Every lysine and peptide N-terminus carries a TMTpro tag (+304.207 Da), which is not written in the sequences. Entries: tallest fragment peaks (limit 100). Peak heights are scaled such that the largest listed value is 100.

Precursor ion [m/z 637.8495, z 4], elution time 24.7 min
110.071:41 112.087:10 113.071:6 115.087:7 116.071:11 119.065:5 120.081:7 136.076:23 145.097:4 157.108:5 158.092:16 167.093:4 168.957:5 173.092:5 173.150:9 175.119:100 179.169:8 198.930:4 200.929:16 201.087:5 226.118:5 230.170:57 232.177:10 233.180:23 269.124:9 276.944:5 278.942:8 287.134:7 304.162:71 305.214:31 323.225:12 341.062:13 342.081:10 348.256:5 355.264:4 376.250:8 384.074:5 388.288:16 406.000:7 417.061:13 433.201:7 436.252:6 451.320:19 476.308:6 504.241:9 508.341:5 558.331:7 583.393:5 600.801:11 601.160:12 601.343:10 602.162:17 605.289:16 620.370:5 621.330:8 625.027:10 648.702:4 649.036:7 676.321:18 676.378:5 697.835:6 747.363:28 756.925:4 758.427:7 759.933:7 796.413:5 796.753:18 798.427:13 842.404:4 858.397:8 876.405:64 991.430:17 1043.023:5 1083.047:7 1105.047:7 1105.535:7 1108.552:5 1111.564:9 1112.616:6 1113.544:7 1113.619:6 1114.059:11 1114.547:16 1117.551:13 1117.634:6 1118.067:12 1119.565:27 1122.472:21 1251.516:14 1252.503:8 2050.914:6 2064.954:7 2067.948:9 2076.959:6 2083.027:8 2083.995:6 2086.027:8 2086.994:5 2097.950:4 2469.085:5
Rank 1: KQKEMDEAATAEER
Chance of being right: 99%
Modifications: only the fixed ones | Formula: C89[13C]21H185N23[15N]6O36S | Precursor mass error: -3.7 ppm | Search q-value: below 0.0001 | Order not fixed by the main ion series: K1-Q2
Annotated peaks: 112.087 [immonium R-NH3] | 157.108 [y1-H2O] | 158.092 [y1-NH3] | 175.119 [y1] | 287.134 [y2-NH3] | 304.162 [y2] | 305.214 [cleaved tag] | 433.201 [y3] | 476.308 [b4(3+)] | 504.241 [y4] | 558.331 [b6(3+)] | 601.343 [b7(3+)] | 605.289 [y5] | 625.027 [b8(3+)] | 648.702 [b9(3+)] | 649.036 [b9(3+) iso1] | 676.321 [y6] | 747.363 [y7] | 842.404 [y12(2+)] | 858.397 [y8-H2O] | 876.405 [y8] | 991.430 [y9] | 1122.472 [y10] | 1251.516 [y11]

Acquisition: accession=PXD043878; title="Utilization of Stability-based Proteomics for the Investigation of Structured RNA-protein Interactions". Origin (species): Homo sapiens. Conditions of this sample: strain: LNCaP; material: nuclear lysate. The protease here was trypsin. Measured on Orbitrap Exploris 480 (HCD).